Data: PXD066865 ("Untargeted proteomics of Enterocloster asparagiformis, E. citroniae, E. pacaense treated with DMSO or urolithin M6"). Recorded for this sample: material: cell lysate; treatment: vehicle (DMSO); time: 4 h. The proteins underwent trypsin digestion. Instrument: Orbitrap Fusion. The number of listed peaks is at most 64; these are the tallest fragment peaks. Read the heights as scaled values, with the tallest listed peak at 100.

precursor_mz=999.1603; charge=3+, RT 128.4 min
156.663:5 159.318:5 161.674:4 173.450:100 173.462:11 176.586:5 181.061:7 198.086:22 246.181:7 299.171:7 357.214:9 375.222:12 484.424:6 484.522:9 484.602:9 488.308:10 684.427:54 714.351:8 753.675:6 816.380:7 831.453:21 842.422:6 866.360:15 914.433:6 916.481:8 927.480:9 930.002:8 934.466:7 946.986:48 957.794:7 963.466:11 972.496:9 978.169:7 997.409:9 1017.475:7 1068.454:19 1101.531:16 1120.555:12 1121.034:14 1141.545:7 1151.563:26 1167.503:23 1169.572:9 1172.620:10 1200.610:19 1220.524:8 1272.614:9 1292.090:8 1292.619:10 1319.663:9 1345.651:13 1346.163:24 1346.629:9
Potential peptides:
* VAETTGKDAVEVFEEAM(+15.99)NNIM(+15.99)PVLEVK (probable, 90%)
Matched intensity: 26%; Bond coverage: 10 of 26; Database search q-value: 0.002; Organism: [Clostridium] asparagiforme; Precursor neutral mass: 2994.459 Da; Residues the ladder does not order: V1-V10, F13-A16, N18-I20, P22-V23, V26-K27
Assigned peaks: {"y6": 684.427, "y7": 831.453, "b12": 1200.610, "b11": 1101.531, "y3": 375.222, "y10": 1172.620, "y4": 488.308, "b10": 972.496, "y11": 1319.663, "y3-18": 357.214, "y14-17^2+": 816.380, "b19-18^2+": 1017.475, "y2": 246.181}